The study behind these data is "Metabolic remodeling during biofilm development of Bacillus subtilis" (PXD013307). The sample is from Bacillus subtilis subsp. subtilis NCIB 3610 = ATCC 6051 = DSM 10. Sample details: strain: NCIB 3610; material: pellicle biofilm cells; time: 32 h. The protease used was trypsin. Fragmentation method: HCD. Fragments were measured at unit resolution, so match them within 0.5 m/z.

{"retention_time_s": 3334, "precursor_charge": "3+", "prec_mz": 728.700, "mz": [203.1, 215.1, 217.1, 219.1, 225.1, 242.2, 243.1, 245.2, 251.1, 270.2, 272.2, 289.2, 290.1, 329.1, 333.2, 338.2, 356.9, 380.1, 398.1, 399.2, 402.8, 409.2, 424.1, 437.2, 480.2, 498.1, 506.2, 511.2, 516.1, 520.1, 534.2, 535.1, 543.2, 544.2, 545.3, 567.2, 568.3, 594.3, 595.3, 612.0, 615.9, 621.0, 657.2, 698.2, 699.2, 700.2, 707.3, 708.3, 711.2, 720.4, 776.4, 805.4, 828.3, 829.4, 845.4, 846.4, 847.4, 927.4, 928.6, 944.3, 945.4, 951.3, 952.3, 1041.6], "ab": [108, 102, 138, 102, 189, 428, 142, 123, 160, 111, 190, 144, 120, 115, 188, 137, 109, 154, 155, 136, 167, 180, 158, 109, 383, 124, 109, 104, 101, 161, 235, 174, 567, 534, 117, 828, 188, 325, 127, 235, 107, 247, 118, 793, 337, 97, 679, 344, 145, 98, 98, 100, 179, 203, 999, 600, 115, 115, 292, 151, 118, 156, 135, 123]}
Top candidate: TLIHELPFSSDVFMSAAYR
ID confidence: 99%
Could also be: none in contention
Molecular formula: C100H150N24O29S; Calculated monoisotopic mass: 2183.0721 Da; Explained intensity: 50%; Backbone bonds with an ion: 11 of 18; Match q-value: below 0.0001; Protein: Probable xanthine dehydrogenase subunit C (pucC, O32145); Protein positions: 241-259; Taxon: Bacillus subtilis; Observed mass: 2183.078 Da; Order not fixed by the main ion series: T1-L2, I3-E5, F8-D11, Y18-R19
Identified fragments: b2 = 215.1; y2 = 338.2; b7++ = 402.8; y3 = 409.2; y4 = 480.2; y5 = 567.2; y5 isotope = 568.3; b5 = 594.3; b5 isotope = 595.3; b11-H2O++ = 612.0; b11++ = 621.0; y6 = 698.2; y6 isotope = 699.2; b6 = 707.3; b6 isotope = 708.3; y7-NH3 = 828.3; y7 = 845.4; y7 isotope = 846.4; y8-NH3 = 927.4; y8 = 944.3